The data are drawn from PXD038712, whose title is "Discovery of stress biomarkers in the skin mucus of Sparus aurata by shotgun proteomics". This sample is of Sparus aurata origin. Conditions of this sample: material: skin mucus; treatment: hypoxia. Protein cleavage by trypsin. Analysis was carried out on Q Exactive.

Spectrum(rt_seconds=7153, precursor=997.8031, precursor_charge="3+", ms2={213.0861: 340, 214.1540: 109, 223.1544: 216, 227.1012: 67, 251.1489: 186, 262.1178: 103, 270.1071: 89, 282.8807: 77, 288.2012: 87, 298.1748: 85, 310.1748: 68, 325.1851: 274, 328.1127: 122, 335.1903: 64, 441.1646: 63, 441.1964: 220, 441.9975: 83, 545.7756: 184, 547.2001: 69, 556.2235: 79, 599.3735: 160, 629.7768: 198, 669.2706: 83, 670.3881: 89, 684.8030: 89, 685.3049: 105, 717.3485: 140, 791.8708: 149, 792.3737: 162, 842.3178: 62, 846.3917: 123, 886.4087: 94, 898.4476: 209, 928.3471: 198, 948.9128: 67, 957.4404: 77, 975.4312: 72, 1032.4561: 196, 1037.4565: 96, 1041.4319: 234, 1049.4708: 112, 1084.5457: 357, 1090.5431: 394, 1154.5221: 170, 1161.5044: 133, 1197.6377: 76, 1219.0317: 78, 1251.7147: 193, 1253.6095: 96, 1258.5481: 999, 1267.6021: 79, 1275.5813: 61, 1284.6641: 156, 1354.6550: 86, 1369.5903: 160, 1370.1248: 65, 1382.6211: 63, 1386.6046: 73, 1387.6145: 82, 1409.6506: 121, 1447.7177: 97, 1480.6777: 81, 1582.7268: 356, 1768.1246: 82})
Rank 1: LLSQEEGEYFNVPVQPEGEEGNEELR, 90%
Modifications: none
Molecular formula: C129H195N33O49
Monoisotopic mass: 2990.3781 Da
Precursor error: +3.1 ppm
Explained intensity: 40%
Neutral mass: 2990.387 Da
Stretches of unproven order: L1-E8, F10-V12, P13-V14, G21-E24, L25-R26
Matched peaks: 288.2012 y2, 325.1851 internal-PVQ, 629.7768 y11(2+), 684.8030 y12-H2O(2+), 685.3049 y12-H2O(2+) iso1, 717.3485 y6, 791.8708 y14(2+), 792.3737 y14(2+) iso1, 846.3917 y7, 886.4087 b8, 975.4312 y8, 1032.4561 y9, 1049.4708 b9, 1161.5044 y10, 1258.5481 y11, 1369.5903 y12-NH3, 1386.6046 y12, 1387.6145 y12 iso1, 1409.6506 b12, 1582.7268 y14